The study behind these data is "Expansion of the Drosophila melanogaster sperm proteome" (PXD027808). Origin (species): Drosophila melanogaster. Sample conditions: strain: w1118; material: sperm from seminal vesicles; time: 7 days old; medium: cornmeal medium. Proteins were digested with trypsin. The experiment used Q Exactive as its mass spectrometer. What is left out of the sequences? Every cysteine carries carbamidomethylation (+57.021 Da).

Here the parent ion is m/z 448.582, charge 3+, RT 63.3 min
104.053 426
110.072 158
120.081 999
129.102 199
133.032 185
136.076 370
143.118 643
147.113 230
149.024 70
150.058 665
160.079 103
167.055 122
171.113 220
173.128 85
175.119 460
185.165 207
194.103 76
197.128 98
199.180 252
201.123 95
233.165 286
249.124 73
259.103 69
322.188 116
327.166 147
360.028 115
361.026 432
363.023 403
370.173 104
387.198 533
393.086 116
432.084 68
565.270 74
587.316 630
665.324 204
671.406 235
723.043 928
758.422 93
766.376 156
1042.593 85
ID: FLPTQAVSLPDR
Confidence: very likely
Modifications: none
Formula: C61H98N16O18
Calculated monoisotopic mass: 1342.7245 Da
Matched intensity: 31%
Bond coverage: 3 of 11
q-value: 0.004
Protein: AT22944p (tous, Q8IHA3)
Location: 275-286
Assigned peaks:
ion	m/z
immonium F	120.08
y1	175.12
y3(2+)	194.10
a2	233.17
internal-PTQ	327.17
y3-NH3	370.17
y3	387.20
b5	587.32